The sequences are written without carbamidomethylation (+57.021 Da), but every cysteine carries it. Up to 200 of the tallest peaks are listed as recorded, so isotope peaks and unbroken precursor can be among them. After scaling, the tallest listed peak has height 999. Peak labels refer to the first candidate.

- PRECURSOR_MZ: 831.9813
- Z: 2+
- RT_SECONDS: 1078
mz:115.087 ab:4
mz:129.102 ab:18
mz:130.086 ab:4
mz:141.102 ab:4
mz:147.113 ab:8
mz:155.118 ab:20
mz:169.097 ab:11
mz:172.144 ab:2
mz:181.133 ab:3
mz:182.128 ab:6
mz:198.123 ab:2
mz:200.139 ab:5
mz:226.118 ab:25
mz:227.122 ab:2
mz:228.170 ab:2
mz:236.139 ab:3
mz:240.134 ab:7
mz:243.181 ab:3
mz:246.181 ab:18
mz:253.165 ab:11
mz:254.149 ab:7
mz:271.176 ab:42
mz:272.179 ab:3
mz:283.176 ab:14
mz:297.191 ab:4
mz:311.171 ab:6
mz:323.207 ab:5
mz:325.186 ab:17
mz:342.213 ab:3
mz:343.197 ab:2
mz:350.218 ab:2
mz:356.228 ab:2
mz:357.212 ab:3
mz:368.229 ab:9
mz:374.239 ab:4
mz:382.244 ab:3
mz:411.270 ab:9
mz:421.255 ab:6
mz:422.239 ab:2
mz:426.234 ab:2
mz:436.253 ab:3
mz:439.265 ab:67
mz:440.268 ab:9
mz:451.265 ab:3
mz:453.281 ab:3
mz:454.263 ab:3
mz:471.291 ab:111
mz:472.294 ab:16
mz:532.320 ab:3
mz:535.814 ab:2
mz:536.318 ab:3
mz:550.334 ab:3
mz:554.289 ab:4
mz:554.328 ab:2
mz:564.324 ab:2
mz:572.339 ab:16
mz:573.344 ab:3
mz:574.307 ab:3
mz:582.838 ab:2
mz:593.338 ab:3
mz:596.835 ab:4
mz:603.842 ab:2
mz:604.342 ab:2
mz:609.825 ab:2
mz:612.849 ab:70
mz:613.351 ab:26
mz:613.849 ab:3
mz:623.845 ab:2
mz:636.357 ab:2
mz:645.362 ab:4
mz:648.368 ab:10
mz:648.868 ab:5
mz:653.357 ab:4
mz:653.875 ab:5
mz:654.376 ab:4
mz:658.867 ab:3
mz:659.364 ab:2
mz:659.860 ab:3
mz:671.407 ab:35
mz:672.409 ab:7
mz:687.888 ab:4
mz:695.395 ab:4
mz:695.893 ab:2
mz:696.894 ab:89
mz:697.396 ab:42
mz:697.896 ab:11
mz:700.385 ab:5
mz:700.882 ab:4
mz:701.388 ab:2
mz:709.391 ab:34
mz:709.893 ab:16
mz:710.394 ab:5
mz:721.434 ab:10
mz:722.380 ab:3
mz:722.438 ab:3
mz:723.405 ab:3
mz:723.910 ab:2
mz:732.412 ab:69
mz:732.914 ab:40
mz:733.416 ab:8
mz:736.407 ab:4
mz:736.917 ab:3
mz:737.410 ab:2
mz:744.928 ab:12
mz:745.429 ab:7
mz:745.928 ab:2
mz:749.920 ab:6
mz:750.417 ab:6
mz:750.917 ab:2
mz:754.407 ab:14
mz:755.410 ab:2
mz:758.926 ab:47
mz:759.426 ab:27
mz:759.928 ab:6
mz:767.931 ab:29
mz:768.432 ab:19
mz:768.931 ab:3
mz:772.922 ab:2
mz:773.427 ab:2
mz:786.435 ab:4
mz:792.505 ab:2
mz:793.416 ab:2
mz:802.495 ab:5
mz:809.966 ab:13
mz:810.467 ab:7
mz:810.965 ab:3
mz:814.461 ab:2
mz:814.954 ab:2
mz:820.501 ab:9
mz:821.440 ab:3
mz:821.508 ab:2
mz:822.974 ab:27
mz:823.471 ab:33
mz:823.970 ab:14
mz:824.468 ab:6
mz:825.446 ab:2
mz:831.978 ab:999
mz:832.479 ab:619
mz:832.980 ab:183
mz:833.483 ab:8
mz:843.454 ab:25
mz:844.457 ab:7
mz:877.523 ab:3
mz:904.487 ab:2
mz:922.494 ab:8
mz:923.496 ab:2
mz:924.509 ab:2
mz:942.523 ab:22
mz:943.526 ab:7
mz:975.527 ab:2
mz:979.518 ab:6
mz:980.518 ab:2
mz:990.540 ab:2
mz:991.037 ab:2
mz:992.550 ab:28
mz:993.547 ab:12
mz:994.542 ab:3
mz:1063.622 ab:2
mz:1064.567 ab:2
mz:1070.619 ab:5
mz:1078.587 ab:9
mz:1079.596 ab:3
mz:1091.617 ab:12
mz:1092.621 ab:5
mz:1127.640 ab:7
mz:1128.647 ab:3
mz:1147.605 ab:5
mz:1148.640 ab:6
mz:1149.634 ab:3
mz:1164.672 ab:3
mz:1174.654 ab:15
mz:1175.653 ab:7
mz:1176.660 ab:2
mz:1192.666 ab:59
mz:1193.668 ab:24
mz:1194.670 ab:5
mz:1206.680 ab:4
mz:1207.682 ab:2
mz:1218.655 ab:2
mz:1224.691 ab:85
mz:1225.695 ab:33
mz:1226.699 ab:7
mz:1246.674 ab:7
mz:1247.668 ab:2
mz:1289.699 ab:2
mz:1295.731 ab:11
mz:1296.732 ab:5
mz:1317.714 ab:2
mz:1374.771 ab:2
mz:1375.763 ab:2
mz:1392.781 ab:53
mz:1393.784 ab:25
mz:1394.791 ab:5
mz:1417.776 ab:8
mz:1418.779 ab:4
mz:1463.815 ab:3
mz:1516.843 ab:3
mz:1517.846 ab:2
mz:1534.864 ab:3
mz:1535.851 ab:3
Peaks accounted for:
129.102	y1-H2O
130.086	y1-NH3
141.102	int AP-CO
147.113	y1
169.097	int AP
172.144	a2
182.128	b2-H2O
198.123	int PQ-CO
200.139	b2
226.118	int PQ
227.122	int PQ M+1
228.170	y2-H2O
240.134	int AAP
243.181	a3
246.181	y2
253.165	b3-H2O
254.149	b3-NH3
271.176	b3
272.179	b3 M+1
283.176	int PGK
311.171	int AAPA
325.186	int PQV
342.213	int GKVG
350.218	b4-H2O
356.228	y3-H2O
357.212	y3-NH3
368.229	b4
374.239	y3
382.244	int PGKV
411.270	a5
421.255	b5-H2O
426.234	int VTPQ
439.265	b5
440.268	b5 M+1
451.265	int PAPGK
453.281	y4-H2O
454.263	y4-NH3
471.291	y4
472.294	y4 M+1
535.814	y10²⁺
536.318	b6
550.334	int PAPGKV
554.289	int PGKVGD
554.328	y5-H2O
564.324	y11²⁺
572.339	y5
573.344	y5 M+1
593.338	b7
596.835	b13²⁺
603.842	y12-H2O²⁺
604.342	y12-H2O²⁺ M+1
612.849	y12²⁺
613.351	y12²⁺ M+1
613.849	y12²⁺ M+2
636.357	b14-H2O²⁺
645.362	b14²⁺
648.368	y13²⁺
648.868	y13²⁺ M+1
671.407	y6
672.409	y6 M+1
687.888	y14-H2O²⁺
696.894	y14²⁺
697.396	y14²⁺ M+1
697.896	y14²⁺ M+2
700.385	b15-H2O²⁺
700.882	b15-H2O²⁺ M+1
701.388	b15-H2O²⁺ M+2
709.391	b15²⁺
709.893	b15²⁺ M+1
710.394	b15²⁺ M+2
721.434	b8
722.438	b8 M+1
723.405	y15-H2O²⁺
723.910	y15-H2O²⁺ M+1
732.412	y15²⁺
732.914	y15²⁺ M+1
733.416	y15²⁺ M+2
749.920	b16-H2O²⁺
750.417	b16-H2O²⁺ M+1
750.917	b16-H2O²⁺ M+2
758.926	b16²⁺
759.426	b16²⁺ M+1
759.928	b16²⁺ M+2
767.931	y16²⁺
768.432	y16²⁺ M+1
768.931	y16²⁺ M+2
786.435	y7
792.505	a9
802.495	b9-H2O
820.501	b9
821.508	b9 M+1
822.974	prec-H2O²⁺
823.471	prec-NH3²⁺
823.970	prec-NH3²⁺ M+1
824.468	prec-NH3²⁺ M+2
825.446	y8-H2O
831.978	prec²⁺
832.479	prec²⁺ M+1
832.980	prec²⁺ M+2
833.483	prec²⁺ M+3
843.454	y8
844.457	y8 M+1
877.523	b10
942.523	y9
943.526	y9 M+1
975.527	b11-NH3
992.550	b11
993.547	b11 M+1
994.542	b11 M+2
1063.622	a12
1070.619	y10
1091.617	b12
1092.621	b12 M+1
1127.640	y11
1128.647	y11 M+1
1164.672	a13
1174.654	b13-H2O
1175.653	b13-H2O M+1
1176.660	b13-H2O M+2
1192.666	b13
1193.668	b13 M+1
1194.670	b13 M+2
1206.680	y12-H2O
1207.682	y12-H2O M+1
1224.691	y12
1225.695	y12 M+1
1226.699	y12 M+2
1295.731	y13
1296.732	y13 M+1
1374.771	y14-H2O
1375.763	y14-H2O M+1
1392.781	y14
1393.784	y14 M+1
1394.791	y14 M+2
1417.776	b15
1418.779	b15 M+1
1463.815	y15
1516.843	b16
1517.846	b16 M+1
1534.864	y16
Top candidate: KAAPAPGKVGDVTPQVK
Est. probability: 0.99
PTMs: none; Molecular formula: C74H127N21O22; Theoretical neutral mass: 1661.9465 Da; Mass error: +1.0 ppm; Share of listed intensity explained: 94%; Organism: Homo sapiens; Neutral mass: 1661.948 Da

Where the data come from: Material from Homo sapiens was analysed. The sample: strain: HEK293T; material: cells. The digestion used trypsin. MS2 fragmentation method: HCD.